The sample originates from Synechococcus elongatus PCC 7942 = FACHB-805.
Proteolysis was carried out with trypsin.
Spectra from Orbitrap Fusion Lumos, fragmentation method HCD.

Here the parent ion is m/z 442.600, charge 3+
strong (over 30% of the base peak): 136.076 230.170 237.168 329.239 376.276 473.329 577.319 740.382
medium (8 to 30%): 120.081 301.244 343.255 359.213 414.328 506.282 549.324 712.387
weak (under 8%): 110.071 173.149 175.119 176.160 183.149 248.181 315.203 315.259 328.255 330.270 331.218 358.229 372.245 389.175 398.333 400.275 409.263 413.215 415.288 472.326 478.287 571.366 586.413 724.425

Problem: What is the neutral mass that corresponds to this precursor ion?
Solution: Evaluating 3 × (m/z − 1.00728) gives 1324.778 Da.

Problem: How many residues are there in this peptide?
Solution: The peptide is 7 residues long.

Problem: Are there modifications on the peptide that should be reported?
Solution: The answer is yes: a TMT 6/10/11-plex tag on the N-terminus and a TMT 6/10/11-plex tag on K7.

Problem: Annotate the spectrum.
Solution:
m/z 120.081: immonium F
m/z 136.076: immonium Y
m/z 230.170: whole tag
m/z 237.168: y2^2
m/z 331.218: a1
m/z 359.213: b1
m/z 376.276: y1
m/z 473.329: y2
m/z 478.287: a2
m/z 506.282: b2
m/z 549.324: a3
m/z 577.319: b3
m/z 586.413: y3
m/z 712.387: a4
m/z 740.382: b4

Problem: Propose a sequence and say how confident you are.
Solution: {"(tmt)-EFAYLPK(tmt)": 0.99}

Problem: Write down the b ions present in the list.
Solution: b1, b2, b3 and b4.

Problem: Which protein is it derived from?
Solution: NAD(P)H-quinone oxidoreductase subunit I (ndhI, Q31NJ5), residues 160 to 166.

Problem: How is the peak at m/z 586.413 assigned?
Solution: The ion y3 gives the peak at m/z 586.413; it corresponds to the last 3 residues (LPK), charge 1+.

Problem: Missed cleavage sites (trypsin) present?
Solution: None.